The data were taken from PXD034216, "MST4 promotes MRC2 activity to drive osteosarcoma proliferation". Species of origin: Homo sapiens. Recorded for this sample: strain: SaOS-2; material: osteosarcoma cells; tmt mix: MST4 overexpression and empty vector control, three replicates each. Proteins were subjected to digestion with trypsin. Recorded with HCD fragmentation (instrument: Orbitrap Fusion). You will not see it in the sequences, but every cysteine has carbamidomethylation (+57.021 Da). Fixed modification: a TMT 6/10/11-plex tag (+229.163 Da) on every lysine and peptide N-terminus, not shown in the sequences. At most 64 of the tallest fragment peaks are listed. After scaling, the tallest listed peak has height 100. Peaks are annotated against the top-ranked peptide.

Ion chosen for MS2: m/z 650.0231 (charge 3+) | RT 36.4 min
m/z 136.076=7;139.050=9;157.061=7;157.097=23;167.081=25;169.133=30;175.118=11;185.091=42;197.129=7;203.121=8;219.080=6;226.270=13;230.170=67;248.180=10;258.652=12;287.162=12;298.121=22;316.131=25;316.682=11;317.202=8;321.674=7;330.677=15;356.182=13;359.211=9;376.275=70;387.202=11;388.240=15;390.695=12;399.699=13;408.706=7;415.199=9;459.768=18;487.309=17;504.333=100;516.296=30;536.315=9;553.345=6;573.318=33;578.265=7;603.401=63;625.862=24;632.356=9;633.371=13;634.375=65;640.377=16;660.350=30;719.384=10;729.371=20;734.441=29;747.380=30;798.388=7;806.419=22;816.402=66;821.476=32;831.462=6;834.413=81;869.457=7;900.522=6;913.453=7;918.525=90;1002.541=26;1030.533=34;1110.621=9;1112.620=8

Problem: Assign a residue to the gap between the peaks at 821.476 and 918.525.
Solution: Gap 97.049: proline (P), residue mass 97.053.

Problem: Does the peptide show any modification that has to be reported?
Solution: Nope.

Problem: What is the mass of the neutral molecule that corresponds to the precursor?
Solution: 1947.047 Da, i.e. (m/z − 1.00728) × 3.

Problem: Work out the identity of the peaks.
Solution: {"y1 +K": 376.275, "y2 +Q": 504.333, "y3 +V": 603.401, "y4 +M": 734.441, "y5 +S": 821.476, "y6 +P": 918.525, "y6^2": 459.768, "b1 +S": 317.202, "b2 +A": 388.240, "b3 +Q": 516.296, "b4 +G": 573.318, "b5 +S": 660.350, "b6 +S": 747.380, "b7 +S": 834.413, "b9 +PV": 1030.533, "y2-NH3": 487.309, "y4-NH3^2": 359.211, "y6-H2O": 900.522, "b6-H2O": 729.371, "b7-H2O": 816.402, "b8-H2O": 913.453, "a5": 632.356, "a6": 719.384, "a7": 806.419, "a9": 1002.541, "SP-CO internal": 157.097, "SP-H2O internal": 167.081, "PV-CO internal": 169.133, "SP internal": 185.091, "PV internal": 197.129, "SM internal": 219.080, "PSM-H2O internal": 298.121, "PSM internal": 316.131, "VPSM internal": 415.199, "intact tag": 230.170}

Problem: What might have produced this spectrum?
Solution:
- SAQGSSSPVPSMVQK 99%

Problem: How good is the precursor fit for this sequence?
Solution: With a calculated m/z of 650.0240, the error comes to -1.4 ppm.